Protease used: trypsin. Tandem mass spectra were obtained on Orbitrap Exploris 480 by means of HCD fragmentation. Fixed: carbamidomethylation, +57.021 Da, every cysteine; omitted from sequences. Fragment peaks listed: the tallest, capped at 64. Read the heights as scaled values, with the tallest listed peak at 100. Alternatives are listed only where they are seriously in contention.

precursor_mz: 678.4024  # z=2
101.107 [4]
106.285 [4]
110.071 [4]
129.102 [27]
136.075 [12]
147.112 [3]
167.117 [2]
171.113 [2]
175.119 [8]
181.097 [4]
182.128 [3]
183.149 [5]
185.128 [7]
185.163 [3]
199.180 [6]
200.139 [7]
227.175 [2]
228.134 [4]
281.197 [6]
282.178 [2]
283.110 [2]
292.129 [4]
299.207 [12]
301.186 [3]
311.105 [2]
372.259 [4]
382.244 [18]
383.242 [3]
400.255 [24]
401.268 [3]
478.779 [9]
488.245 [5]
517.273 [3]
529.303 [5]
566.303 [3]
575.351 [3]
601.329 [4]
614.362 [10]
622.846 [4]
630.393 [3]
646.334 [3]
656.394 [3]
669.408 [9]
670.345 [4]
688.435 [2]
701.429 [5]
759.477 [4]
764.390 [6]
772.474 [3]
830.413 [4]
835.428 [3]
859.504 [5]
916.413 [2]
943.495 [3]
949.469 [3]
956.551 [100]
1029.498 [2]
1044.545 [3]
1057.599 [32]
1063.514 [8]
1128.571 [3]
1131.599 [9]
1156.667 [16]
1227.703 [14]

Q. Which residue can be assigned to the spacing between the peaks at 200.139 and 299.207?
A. The peaks are 99.068 apart, matching valine (V) with residue mass 99.068.

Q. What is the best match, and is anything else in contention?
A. KAVTPSAAAITAVR - near certain

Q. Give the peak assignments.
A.
* 956.551 = y_10
* 1057.599 = y_11
* 400.255 = b_4
* 382.244 = b_4-H2O
* 1156.667 = y_12
* 1227.703 = y_13
* 299.207 = b_3
* 614.362 = y_13++
* 478.779 = y_10++
* 175.119 = y_1
* 200.139 = b_2
* 185.128 = int. AI
* 281.197 = b_3-H2O
* 859.504 = y_9
* 701.429 = y_7
* 529.303 = y_11++
* 101.107 = a_1
* 372.259 = a_4
* 772.474 = y_8
* 630.393 = y_6
* 182.128 = b_2-H2O
* 171.113 = int. AV
* 282.178 = b_3-NH3
Looks chimeric with: YQNNAYLSPER, 2+, precursor 677.82. Ions: b_2 292.129, y_4 488.245, y_5 601.329, y_6 764.390, y_7 835.428, y_8 949.469, y_9 1063.514